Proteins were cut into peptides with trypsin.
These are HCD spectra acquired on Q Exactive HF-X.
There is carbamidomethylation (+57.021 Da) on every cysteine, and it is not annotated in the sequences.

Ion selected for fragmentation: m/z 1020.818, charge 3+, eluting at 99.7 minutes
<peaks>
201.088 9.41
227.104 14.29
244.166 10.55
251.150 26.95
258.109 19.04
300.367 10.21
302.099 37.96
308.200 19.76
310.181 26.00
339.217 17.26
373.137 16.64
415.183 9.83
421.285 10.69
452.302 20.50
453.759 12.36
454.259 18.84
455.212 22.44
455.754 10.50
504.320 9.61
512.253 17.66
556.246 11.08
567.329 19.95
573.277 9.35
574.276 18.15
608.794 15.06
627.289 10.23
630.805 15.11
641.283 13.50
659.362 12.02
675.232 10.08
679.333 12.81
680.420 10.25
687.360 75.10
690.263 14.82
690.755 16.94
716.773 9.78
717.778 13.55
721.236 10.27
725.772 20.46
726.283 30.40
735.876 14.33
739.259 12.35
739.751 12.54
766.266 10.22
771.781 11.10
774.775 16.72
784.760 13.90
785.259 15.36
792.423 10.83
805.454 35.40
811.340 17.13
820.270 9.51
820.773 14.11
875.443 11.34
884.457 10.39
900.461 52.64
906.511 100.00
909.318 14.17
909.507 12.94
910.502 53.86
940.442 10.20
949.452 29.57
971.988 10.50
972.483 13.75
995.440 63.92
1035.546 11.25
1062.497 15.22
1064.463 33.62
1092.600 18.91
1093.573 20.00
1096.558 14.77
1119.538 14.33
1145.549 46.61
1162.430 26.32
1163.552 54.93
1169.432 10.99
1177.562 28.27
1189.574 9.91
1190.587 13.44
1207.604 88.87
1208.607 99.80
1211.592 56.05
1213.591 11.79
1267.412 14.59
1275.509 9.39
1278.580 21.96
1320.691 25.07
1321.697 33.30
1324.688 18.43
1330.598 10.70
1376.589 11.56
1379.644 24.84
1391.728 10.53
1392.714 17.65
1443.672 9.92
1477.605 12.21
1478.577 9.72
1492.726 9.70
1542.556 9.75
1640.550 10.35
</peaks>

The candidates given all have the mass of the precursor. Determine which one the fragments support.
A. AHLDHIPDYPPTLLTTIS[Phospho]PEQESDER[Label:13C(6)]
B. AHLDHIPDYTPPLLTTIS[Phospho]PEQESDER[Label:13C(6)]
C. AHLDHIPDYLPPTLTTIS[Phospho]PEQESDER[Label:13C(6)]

Option B, AHLDHIPDYTPPLLTTIS[Phospho]PEQESDER[Label:13C(6)]. How many b and y ions does each candidate match? 13 for A, 16 for B and 12 for C.

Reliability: 0.98
Peaks accounted for:
310.18 → y2
641.28 → y5
995.44 → y8
1162.43 → y9
1275.51 → y10
1376.59 → y11
1477.61 → y12
949.45 → y16^2
574.28 → b5
687.36 → b6
1062.50 → b9
1163.55 → b10
630.81 → b11^2
679.33 → b12^2
735.88 → b13^2
792.42 → b14^2
1064.46 → y9-H3PO4
1177.56 → y10-H3PO4
1278.58 → y11-H3PO4
1379.64 → y12-H3PO4
1492.73 → y13-H3PO4
900.46 → y16-H3PO4^2
940.44 → y16-H2O^2
1145.55 → b10-H2O
573.28 → b10-H2O^2
884.46 → b16-H2O^2
659.36 → a6
308.20 → internal-PPL
421.29 → internal-PPLL